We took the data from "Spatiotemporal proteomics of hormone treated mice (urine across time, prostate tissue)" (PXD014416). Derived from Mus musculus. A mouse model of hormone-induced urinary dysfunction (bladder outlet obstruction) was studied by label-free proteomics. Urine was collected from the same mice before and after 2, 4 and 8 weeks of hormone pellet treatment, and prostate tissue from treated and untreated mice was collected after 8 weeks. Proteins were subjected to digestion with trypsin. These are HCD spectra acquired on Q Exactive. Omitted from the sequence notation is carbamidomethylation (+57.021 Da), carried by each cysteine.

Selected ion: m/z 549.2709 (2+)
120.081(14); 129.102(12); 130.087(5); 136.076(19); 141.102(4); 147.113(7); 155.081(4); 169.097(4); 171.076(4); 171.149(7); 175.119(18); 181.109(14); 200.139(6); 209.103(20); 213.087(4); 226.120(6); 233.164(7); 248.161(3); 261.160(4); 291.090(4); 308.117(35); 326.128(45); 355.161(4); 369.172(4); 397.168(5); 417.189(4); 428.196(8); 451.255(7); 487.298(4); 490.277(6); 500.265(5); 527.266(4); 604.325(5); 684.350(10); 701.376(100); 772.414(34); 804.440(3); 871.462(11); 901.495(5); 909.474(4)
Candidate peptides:
#1 GMHAPGLCVR [99%]
Molecular formula: C45H76N16O12S2; Precursor mass error: +0.2 ppm; Matched intensity: 70%; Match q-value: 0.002; Protein's organism: Mus musculus; Measured neutral mass: 1096.527 Da; Stretches of unproven order: G1-M2, G6-V9
Ions assigned:
- int AP-CO, 141.102
- int PG, 155.081
- int AP, 169.097
- y1, 175.119
- int HA-CO, 181.109
- int HA, 209.103
- int APG, 226.120
- b3-H2O, 308.117
- b3, 326.128
- a4, 369.172
- b4, 397.168
- y3-NH3, 417.189
- int PGLC, 428.196
- int PGLCV, 527.266
- y5, 604.325
- y6-NH3, 684.350
- y6, 701.376
- y7, 772.414
- y8, 909.474